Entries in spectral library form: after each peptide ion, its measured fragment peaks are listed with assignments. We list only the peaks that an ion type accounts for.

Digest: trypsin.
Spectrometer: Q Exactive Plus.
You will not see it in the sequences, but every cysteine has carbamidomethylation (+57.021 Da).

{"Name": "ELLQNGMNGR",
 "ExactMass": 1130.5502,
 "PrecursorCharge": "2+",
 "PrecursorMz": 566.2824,
 "data": {"84.045": [14, "Imm-E-H2O"],"86.097": [100, "Imm-L/I"],"101.071": [19, "Imm-Q"],"102.055": [6, "a1"],"175.119": [18, "y1"],"215.138": [51, "a2"],"225.123": [7, "b2-H2O"],"232.141": [6, "y2"],"242.150": [28, "internal-LQ"],"243.133": [37, "b2"],"346.184": [9, "y3"],"355.235": [6, "internal-LLQ"],"477.224": [6, "y4"],"534.243": [24, "y5"],"631.261": [7, "y6-NH3"],"648.288": [61, "y6"],"759.321": [20, "y7-NH3"],"776.344": [51, "y7"],"889.429": [32, "y8"]}}
How sure: almost certain

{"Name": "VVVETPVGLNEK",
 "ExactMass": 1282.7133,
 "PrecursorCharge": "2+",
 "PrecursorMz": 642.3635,
 "data": {"129.102": [9, "y1-H2O"],"147.112": [5, "y1"],"171.149": [81, "a2"],"199.144": [73, "b2"],"201.123": [11, "internal-VE-CO"],"229.117": [21, "internal-VE"],"298.212": [12, "b3"],"312.155": [6, "internal-VET-H2O"],"330.166": [18, "internal-VET"],"390.196": [10, "y3"],"420.235": [9, "y8-H2O^2"],"427.255": [4, "b4"],"429.242": [18, "y8^2"],"756.424": [100, "y7"],"857.472": [46, "y8"],"968.501": [12, "y9-H2O"],"986.513": [41, "y9"],"1067.573": [7, "y10-H2O"],"1085.584": [70, "y10"]}}
How sure: almost certain

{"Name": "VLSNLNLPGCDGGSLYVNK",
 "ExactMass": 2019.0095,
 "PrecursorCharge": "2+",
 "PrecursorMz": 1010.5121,
 "data": {"185.164": [2, "a2"],"202.082": [2, "internal-SN"],"213.160": [3, "b2"],"228.134": [3, "internal-NL"],"261.154": [5, "y2"],"300.189": [1, "b3"],"315.166": [4, "internal-LSN"],"360.224": [4, "y3"],"414.233": [3, "b4"],"428.249": [2, "internal-LSNL"],"429.210": [2, "internal-SNLN"],"430.138": [1, "internal-PGCD"],"499.325": [2, "a5"],"509.308": [2, "b5-H2O"],"523.286": [4, "y4"],"527.319": [3, "b5"],"624.334": [7, "b6-NH3"],"633.789": [2, "y12^2"],"636.374": [2, "y5"],"641.359": [6, "b6"],"726.445": [1, "a7"],"737.418": [7, "b7-NH3"],"754.443": [11, "b7"],"837.443": [6, "y8"],"1169.523": [5, "y11"],"1248.564": [7, "y12-H2O"],"1266.575": [100, "y12"],"1379.656": [11, "y13"],"1493.693": [12, "y14"],"1606.778": [2, "y15"]}}
How sure: almost certain

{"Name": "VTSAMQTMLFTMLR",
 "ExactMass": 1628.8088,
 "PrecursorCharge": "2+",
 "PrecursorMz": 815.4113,
 "data": {"120.081": [6, "Imm-F"],"173.128": [7, "a2"],"183.112": [8, "b2-H2O"],"201.123": [13, "b2"],"270.144": [11, "b3-H2O"],"288.156": [6, "b3"],"341.182": [17, "b4-H2O"],"359.190": [17, "b4"],"391.164": [8, "internal-TSAM"],"419.242": [9, "y3"],"520.295": [19, "y4"],"667.356": [32, "y5"],"780.440": [32, "y6"],"911.475": [45, "y7"],"1012.525": [100, "y8"],"1140.584": [84, "y9"],"1271.627": [55, "y10"],"1342.663": [16, "y11"],"1429.687": [30, "y12"]}}
How sure: almost certain

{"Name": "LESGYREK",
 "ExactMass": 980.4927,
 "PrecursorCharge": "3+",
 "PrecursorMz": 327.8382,
 "data": {"84.045": [11, "Imm-E-H2O"],"84.081": [22, "Imm-K-NH3"],"86.097": [100, "Imm-L/I"],"102.055": [14, "Imm-E"],"112.087": [3, "Imm-R-NH3"],"117.067": [4, "internal-SG-CO"],"129.103": [13, "y1-H2O"],"130.086": [5, "y1-NH3"],"136.076": [17, "Imm-Y"],"145.061": [3, "internal-SG"],"147.113": [9, "y1"],"215.139": [12, "a2"],"243.132": [4, "b2"],"298.164": [3, "y4^2"],"432.256": [6, "y3"],"434.711": [5, "y7^2"],"577.306": [2, "y4-H2O"],"595.319": [8, "y4"],"652.342": [33, "y5"],"739.373": [38, "y6"],"850.404": [46, "y7-H2O"]}}
How sure: almost certain